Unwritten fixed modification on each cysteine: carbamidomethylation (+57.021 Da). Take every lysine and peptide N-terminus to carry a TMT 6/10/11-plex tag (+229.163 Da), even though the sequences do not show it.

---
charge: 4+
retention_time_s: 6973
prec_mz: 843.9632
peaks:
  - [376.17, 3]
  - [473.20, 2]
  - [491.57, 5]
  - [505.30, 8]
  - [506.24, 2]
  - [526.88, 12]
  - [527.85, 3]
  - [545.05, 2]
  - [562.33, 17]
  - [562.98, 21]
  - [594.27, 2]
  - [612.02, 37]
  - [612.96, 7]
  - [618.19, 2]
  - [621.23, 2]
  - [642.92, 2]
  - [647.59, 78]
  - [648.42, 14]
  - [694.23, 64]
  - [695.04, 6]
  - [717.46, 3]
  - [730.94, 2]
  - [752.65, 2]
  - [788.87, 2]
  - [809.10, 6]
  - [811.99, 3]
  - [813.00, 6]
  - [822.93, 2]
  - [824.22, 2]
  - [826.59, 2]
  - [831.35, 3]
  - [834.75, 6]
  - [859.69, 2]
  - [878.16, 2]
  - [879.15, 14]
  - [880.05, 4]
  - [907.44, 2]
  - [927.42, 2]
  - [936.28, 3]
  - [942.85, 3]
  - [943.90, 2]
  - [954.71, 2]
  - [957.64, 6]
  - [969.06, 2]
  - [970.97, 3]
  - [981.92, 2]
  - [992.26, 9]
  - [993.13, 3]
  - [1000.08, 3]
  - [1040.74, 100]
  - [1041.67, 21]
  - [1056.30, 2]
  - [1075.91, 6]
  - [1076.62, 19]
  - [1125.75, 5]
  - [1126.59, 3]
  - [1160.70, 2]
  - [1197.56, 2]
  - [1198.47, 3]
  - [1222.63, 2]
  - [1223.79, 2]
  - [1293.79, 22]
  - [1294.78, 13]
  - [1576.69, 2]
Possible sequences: {"VRPGSALAAAVAPPEPAEPVRDVSWDEK": "90%"}
PTMs: only the fixed ones | Calculated mass: 3371.8243 Da | Precursor error: -0.2 ppm | Matched intensity: 68% | Bonds covered: 10 of 27 | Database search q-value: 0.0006 | From protein: G protein-regulated inducer of neurite outgrowth 1 (GPRIN1, Q7Z2K8) | Position in protein: 891-918 | Measured neutral mass: 3371.824 Da | Residues the ladder does not order: V1-A6, L7-A8, P14-E15, P16-D26
Fragment annotation:
- y1+, 376.17
- y2+, 505.30
- y13++, 879.15
- y15++, 992.26
- y16++, 1040.74
- y16+++, 694.23
- y17++, 1075.91
- y18++, 1125.75
- y22+++, 859.69
- b8++, 491.57
- b9++, 526.88
- b10++, 562.33
- b11++, 612.02
- b12+, 1293.79
- b12++, 647.59
- b15++, 809.10
- y2+ M+1, 506.24
- b12+ M+1, 1294.78

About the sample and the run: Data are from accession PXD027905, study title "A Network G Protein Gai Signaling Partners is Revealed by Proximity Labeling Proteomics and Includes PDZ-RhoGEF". Sampled organism(s): Homo sapiens. Digestion was done with trypsin. Fragment spectra were generated by CID and measured on Orbitrap Fusion. Expect fragment mass errors of up to 0.5 m/z.